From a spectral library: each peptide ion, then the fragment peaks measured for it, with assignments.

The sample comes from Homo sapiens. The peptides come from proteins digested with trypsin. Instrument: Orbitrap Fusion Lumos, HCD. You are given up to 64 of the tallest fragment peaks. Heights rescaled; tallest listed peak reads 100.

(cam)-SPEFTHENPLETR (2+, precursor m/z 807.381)
136.075 10
141.440 9
141.885 13
154.269 10
154.388 11
175.118 17 y_1
186.986 11
204.085 14
242.112 32 b_2
248.061 12
268.163 13
276.165 47 y_2
289.373 14
309.017 14
341.263 15
407.248 16
483.255 15
485.283 14
518.222 40 b_4
548.279 26
554.028 15
597.787 14
615.343 36 y_5
619.269 26 b_5
622.870 15
710.321 16
722.319 17
729.383 43 y_6
735.350 70 y_12^2+
761.166 15
784.862 39
785.365 41
789.360 18
798.365 69 precursor-18^2+
858.424 49 y_7
995.482 100 y_8
999.412 19 b_8
1096.532 60 y_9
1243.597 55 y_10
1337.767 18
1372.630 37 y_11
Certainty: 90%